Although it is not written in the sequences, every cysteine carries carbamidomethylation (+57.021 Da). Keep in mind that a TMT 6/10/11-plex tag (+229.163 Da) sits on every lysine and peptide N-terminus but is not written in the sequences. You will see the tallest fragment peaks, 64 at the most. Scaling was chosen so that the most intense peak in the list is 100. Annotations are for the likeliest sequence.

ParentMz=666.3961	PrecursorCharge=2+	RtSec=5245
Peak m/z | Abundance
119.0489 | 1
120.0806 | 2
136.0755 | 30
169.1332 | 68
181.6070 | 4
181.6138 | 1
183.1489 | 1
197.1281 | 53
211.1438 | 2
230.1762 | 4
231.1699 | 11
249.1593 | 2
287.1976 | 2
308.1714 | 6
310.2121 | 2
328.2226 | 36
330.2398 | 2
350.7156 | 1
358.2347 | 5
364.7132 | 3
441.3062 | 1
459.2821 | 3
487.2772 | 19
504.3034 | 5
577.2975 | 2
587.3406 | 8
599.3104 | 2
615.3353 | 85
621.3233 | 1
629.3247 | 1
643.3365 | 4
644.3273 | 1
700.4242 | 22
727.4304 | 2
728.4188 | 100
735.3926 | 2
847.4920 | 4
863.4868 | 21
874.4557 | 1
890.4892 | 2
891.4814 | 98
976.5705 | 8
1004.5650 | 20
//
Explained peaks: 231.1699 -> y2 +VL, 328.2226 -> y3 +P, 441.3062 -> y4 +I, 358.2347 -> b2 +GA, 487.2772 -> b3 +E, 615.3353 -> b4 +Q, 728.4188 -> b5 +I, 891.4814 -> b6 +Y, 1004.5650 -> b7 +I, 310.2121 -> y3-H2O, 874.4557 -> b6-NH3, 330.2398 -> a2, 459.2821 -> a3, 587.3406 -> a4, 700.4242 -> a5, 863.4868 -> a6, 976.5705 -> a7, 169.1332 -> int(PV-CO), 183.1489 -> int(IP-CO), 197.1281 -> int(PV), 211.1438 -> int(IP), 136.0755 -> imm. Y
First choice: GAEQIYIPVL, 99%
Monoisotopic mass: 1330.7699 Da | Precursor error: +5.8 ppm | Backbone bonds with an ion: 7 of 9 | Species: Escherichia coli | Specificity: one end was not made by the enzyme | Residues the ladder does not order: G1-A2, V9-L10

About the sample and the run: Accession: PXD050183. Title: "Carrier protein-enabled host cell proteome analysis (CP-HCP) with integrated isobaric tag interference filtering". The material is from Escherichia coli. Experimental condition: strain: DH5-alpha; material: cell lysate digest; medium: LB broth. Cleaved with trypsin. Instrument used: Orbitrap Fusion. Fragmentation used: HCD.